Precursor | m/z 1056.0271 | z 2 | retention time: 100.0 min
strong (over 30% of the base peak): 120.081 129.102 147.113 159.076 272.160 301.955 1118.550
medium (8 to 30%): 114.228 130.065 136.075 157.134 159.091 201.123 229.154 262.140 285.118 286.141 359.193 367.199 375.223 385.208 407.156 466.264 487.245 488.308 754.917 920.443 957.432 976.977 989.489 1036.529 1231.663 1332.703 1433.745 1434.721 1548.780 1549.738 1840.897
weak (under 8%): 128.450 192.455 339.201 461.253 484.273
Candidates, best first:
* SALSGFDTTIEEDEKLLDK (confident, 99%)
Mods: none
Monoisotopic mass: 2110.0318 Da
Explained intensity: 52%
Bonds covered: 12 of 18
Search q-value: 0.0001
Observed mass: 2110.040 Da
Explained peaks: immonium F = 120.081; y1-H2O = 129.102; y1 = 147.113; b2 = 159.076; internal-LS = 201.123; y2 = 262.140; b3 = 272.160; b4 = 359.193; y3 = 375.223; internal-SGFD = 407.156; y4 = 488.308; y16++ = 920.443; y17++ = 976.977; y9 = 1118.550; y10 = 1231.663; y11 = 1332.703; y12 = 1433.745; y13 = 1548.780

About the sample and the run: Derived from Arabidopsis thaliana. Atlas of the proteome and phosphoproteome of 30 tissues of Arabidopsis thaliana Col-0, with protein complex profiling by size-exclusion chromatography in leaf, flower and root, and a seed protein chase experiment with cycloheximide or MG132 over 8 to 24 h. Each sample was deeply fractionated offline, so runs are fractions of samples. The sample: strain: Columbia-0; genotype: wild type. Digestion enzyme: trypsin. Measured on Q Exactive HF (HCD).